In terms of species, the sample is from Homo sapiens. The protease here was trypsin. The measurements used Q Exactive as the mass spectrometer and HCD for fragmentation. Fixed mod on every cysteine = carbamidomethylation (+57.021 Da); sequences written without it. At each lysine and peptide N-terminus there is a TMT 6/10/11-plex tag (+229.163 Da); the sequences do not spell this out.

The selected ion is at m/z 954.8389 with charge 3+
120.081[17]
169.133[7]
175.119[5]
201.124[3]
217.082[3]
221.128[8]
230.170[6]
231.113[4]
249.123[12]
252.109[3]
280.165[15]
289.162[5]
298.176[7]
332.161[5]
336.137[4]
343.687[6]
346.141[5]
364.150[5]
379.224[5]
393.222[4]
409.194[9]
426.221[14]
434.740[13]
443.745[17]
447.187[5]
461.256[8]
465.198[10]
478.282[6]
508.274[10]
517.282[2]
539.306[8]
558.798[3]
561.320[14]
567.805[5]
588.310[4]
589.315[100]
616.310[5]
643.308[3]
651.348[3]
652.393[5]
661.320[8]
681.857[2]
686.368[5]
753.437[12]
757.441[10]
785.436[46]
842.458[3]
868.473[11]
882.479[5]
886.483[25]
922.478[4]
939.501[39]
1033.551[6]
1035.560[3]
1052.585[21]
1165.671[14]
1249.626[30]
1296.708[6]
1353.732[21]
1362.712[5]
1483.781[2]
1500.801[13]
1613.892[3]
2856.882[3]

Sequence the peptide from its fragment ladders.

A precursor at m/z 954.8389 with charge 3+ means a neutral mass of 2861.495 Da.

y series from the C-terminal end, starting value H2O + H+ (19.018):
y1 175.119: +156.101 = R
y2 289.162: +114.043 = N
y3 426.221: +137.059 = H
y4 539.306: +113.085 = L/I
y5 652.393: +113.087 = L/I
y6 753.437: +101.044 = T
y7 882.479: +129.042 = E
y8 939.501: +57.022 = G
y9 1052.585: +113.084 = L/I
y10 1165.671: +113.086 = L/I
y11 1296.708: +131.037 = M
y12 1353.732: +57.024 = G
y13 1500.801: +147.069 = F
y14 1613.892: +113.091 = L/I
From the last y ion up to MH+: 1248.61 = a gap, not read here

b series, reading in from the N-terminus, initial value a proton (1.007):
b ion 461.256: +460.249 = a mass that would fit A + C(+57.02), after taking off the terminal +229.16
b ion 589.315: +128.059 = Q
b ion 686.368: +97.053 = P
b ion 785.436: +99.068 = V
b ion 886.483: +101.047 = T
b ion 1033.551: +147.068 = F
b ion 1249.626: +216.075 = a mass that would fit D + T, or E + S
b ion 1362.712: +113.086 = L/I

These singly charged ions give only part of the sequence: [460.249 Da]QPVTF[216.075 Da]LFGMLLGETLLHNR. I and L are not distinguished.

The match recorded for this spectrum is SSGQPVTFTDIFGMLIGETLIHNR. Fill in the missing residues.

[TMT6plex]-SSG weighs 460.248, for the gap of 460.249.
TD weighs 216.075, for the gap of 216.075.
Calculated mass 2861.495 Da; observed 2861.495 Da.

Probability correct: 99%
Assignments: 175.119 y1 | 289.162 y2 | 426.221 y3 | 539.306 y4 | 652.393 y5 | 753.437 y6 | 882.479 y7 | 939.501 y8 | 1052.585 y9 | 1165.671 y10 | 1296.708 y11 | 1353.732 y12 | 1500.801 y13 | 1613.892 y14 | 461.256 b3 | 589.315 b4 | 686.368 b5 | 785.436 b6 | 886.483 b7 | 1033.551 b8 | 1249.626 b10 | 1362.712 b11 | 409.194 y3-NH3 | 922.478 y8-NH3 | 1035.560 y9-NH3 | 1483.781 y13-NH3 | 868.473 b7-H2O | 561.320 a4 | 757.441 a6 | 201.124 internal VT | 217.082 internal TD | 221.128 internal TF-CO | 231.113 internal TF-H2O | 249.123 internal TF | 252.109 internal HN | 280.165 internal PVT-H2O | 298.176 internal PVT | 336.137 internal FGM | 346.141 internal FTD-H2O | 364.150 internal FTD | 465.198 internal TFTD | 661.320 internal PVTFTD | 120.081 immonium F | 230.170 intact tag